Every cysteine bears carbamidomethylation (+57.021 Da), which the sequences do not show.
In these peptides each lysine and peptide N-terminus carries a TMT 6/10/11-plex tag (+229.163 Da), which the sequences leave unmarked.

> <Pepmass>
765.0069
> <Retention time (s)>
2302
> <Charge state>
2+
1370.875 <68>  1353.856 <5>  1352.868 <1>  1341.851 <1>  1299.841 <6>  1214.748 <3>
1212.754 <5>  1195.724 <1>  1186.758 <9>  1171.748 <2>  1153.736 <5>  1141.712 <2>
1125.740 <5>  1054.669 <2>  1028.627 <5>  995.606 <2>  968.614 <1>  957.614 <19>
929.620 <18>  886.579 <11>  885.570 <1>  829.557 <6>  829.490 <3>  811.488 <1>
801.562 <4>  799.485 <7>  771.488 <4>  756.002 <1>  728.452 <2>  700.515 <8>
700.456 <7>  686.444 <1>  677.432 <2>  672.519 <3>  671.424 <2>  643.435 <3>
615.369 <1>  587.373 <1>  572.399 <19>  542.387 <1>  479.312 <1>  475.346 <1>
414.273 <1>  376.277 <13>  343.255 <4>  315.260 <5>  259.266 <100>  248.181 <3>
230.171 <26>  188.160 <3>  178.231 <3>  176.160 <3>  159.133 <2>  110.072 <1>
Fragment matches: y_1+ (376.28); y_2+ (475.35); y_3+ (572.40); y_4+ (643.44); y_5+ (700.46); y_7+ (1186.76); b_1+ (343.26); b_2+ (700.52); b_3+ (829.56); b_4+ (886.58); b_5+ (957.61); b_5++ (479.31); b_6+ (1054.67); b_7+ (1153.74); y_6-H2O+ (811.49); a_1+ (315.26); a_2+ (672.52); a_3+ (801.56); a_5+ (929.62); a_7+ (1125.74); p-H2O++ (756.00); internal KEGA (615.37); whole tag (230.17)
Peptide call: LKEGAPVK, probability 99%
Mods: only the fixed ones
Calculated monoisotopic mass: 1527.9957 Da
Mass error: +2.3 ppm
Bond coverage: 7 of 7
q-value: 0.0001
Protein: 1-pyrroline-5-carboxylate dehydrogenase (rocA, P39634)
Location: 151-158
Organism: Bacillus subtilis
Observed mass: 1527.999 Da
Stretches of unproven order: none

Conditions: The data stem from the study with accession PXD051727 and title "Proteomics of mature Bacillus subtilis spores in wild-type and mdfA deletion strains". This one is from Bacillus subtilis PY79. The protein sample was treated with trypsin for digestion. Mass spectrometer used: Orbitrap Fusion.